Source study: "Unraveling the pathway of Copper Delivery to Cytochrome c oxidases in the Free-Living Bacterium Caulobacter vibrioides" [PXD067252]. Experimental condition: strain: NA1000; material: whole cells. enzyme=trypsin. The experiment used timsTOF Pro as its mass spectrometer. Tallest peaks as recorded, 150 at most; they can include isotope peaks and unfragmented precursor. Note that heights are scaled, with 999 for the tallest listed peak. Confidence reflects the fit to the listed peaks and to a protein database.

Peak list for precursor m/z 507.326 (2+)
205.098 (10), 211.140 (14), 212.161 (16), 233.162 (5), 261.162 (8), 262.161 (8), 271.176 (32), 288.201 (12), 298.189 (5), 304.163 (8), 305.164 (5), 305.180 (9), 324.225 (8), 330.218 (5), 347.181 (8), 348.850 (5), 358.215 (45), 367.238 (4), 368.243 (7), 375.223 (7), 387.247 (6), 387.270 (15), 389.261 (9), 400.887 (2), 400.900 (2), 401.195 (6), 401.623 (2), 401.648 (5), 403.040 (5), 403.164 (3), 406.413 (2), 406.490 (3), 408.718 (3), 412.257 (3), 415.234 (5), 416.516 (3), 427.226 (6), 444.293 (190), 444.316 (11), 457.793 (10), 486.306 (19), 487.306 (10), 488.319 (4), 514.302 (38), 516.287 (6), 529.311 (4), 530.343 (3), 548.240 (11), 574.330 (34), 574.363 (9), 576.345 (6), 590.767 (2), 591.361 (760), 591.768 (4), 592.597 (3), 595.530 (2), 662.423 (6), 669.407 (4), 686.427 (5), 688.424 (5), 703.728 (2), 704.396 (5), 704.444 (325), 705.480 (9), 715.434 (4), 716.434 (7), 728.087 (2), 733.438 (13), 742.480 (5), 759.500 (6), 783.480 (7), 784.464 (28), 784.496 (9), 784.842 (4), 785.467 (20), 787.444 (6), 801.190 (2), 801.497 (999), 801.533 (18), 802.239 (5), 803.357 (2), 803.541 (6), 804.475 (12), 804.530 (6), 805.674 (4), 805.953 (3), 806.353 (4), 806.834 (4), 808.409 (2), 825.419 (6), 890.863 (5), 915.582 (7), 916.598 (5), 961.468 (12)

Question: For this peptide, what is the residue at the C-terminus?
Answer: Arginine, i.e. R.

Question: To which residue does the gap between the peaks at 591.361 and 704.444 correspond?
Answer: The distance between the peaks is 113.083, which fits the residue mass of leucine or isoleucine (L/I), 113.084.

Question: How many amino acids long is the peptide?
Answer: 9 residues.

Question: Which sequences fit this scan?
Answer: VIPLFGVIR
Probability: 0.99

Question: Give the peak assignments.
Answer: 205.098 int FG, 233.162 int LF-CO, 261.162 int LF, 271.176 y2-NH3, 288.201 y2, 304.163 int FGV, 324.225 int IPL, 387.270 y3, 415.234 int PLFG, 444.293 y4, 457.793 y8++, 514.302 int PLFGV, 574.330 y5-NH3, 591.361 y5, 704.444 y6, 784.464 y7-NH3, 785.467 y7-NH3 isotope, 801.497 y7